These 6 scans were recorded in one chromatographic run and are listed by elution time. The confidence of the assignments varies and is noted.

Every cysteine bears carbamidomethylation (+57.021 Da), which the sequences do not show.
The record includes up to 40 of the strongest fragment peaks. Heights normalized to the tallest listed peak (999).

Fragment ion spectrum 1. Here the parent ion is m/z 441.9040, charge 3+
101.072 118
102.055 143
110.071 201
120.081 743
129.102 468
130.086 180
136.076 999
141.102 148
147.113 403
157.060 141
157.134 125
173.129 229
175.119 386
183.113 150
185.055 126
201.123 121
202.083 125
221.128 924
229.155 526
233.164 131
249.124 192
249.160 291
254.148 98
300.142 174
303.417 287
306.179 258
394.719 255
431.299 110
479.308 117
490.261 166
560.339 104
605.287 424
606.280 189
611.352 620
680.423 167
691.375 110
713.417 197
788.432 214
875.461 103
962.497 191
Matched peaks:
102.055 imm. E
120.081 imm. F
129.102 y1-18
130.086 y1-17
147.113 y1
221.128 a2
249.124 b2
394.719 y7^2
431.299 y4
560.339 y5
691.375 y6
788.432 y7
875.461 y8
962.497 y9
Match: TFLSSPMEVGKK
Confidence: 99%

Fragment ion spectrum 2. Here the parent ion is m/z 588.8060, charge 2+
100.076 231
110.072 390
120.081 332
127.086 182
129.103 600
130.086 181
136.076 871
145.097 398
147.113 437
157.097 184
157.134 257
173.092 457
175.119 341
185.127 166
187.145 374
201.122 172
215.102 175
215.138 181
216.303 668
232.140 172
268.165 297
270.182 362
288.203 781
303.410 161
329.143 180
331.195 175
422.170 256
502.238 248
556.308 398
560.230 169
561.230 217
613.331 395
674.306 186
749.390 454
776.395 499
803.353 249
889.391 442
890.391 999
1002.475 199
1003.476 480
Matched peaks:
120.081 imm. F
175.119 y1
215.102 b2
329.143 b3
749.390 y6
1002.475 b9
Match: VDNVNAFIER
Confidence: 75%
Next best: something unlisted, probability 25%

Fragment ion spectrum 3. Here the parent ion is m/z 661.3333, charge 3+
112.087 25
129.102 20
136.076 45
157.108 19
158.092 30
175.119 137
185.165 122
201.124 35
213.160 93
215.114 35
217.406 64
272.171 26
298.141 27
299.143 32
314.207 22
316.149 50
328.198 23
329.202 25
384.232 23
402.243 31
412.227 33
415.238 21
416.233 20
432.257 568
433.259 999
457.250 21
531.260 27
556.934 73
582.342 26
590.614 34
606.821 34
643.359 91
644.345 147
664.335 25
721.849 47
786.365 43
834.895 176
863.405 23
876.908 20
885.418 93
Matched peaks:
112.087 imm. R-17
157.108 y1-18
158.092 y1-17
175.119 y1
185.165 a2
213.160 b2
314.207 b3
457.250 y4
556.934 y14^3
590.614 y15^3
606.821 y10^2
664.335 y11^2
721.849 y12^2
786.365 y13^2
834.895 y14^2
876.908 y15-17^2
885.418 y15^2
Match: LVTPEDDELDELRPGQR
Confidence: 99%

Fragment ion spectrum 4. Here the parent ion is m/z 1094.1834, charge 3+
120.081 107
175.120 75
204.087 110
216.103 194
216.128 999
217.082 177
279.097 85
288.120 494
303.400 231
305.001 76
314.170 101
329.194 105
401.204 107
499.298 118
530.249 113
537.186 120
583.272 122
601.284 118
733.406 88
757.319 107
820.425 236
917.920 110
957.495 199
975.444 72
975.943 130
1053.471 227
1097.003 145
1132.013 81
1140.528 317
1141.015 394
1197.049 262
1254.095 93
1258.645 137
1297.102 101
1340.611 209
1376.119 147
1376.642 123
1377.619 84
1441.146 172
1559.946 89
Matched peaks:
120.081 imm. F
175.120 y1
217.082 b2
288.120 b3
314.170 ALE internal
329.194 y3
401.204 b4
499.298 y5
530.249 b5
583.272 b6-18
601.284 b6
733.406 y7
820.425 y8
917.920 y17^2
957.495 y9
975.444 y18^2
975.943 y18^2 13C
1053.471 y20^2
1097.003 y21^2
1132.013 y22-17^2
1140.528 y22^2
1197.049 y23^2
1258.645 y12
1297.102 y25^2
1340.611 y26^2
Match: TDALEASSLLSSGVDCGTEETSLHSSFGLGPR
Confidence: 99%

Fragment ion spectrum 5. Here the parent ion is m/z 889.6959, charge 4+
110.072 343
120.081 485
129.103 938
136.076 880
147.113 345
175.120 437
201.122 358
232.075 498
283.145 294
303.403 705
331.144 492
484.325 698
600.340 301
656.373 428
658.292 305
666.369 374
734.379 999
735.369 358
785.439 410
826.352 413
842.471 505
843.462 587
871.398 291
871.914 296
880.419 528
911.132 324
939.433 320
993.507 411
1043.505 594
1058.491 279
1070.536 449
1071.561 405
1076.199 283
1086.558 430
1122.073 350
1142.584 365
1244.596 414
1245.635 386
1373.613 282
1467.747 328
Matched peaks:
110.072 imm. H
120.081 imm. F
175.120 y1
232.075 b2
331.144 b3
785.439 y13^2
826.352 b8
939.433 b9
1071.561 y18^2
1086.558 y9
1122.073 y19^2
Match: ACVVHGSDLKDMTSEQLDEILKNHTEIVFAR
Confidence: 90%

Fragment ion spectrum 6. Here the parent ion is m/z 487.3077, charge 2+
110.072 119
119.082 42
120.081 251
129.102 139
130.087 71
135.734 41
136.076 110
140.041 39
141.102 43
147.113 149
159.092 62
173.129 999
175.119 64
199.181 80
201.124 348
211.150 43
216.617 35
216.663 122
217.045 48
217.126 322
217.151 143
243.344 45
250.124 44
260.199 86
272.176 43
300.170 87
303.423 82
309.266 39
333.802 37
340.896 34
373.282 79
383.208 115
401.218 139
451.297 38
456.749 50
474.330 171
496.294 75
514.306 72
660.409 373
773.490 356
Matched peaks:
129.102 y1-18
130.087 y1-17
147.113 y1
159.092 imm. W
173.129 a2
201.124 b2
260.199 y2
272.176 IW-28 internal
300.170 IW internal
373.282 y3
383.208 IWT-18 internal
401.218 IWT internal
474.330 y4
514.306 LIWT internal
660.409 y5
773.490 y6
Match: SLIWTLLK
Confidence: 99%

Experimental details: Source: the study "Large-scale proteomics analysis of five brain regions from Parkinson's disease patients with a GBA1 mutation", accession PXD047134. The sample derives from Homo sapiens. Recorded for this sample: material: brain tissue; clinical group: idiopathic Parkinson's disease. enzyme=trypsin. MS/MS on Q Exactive HF, fragmentation by HCD.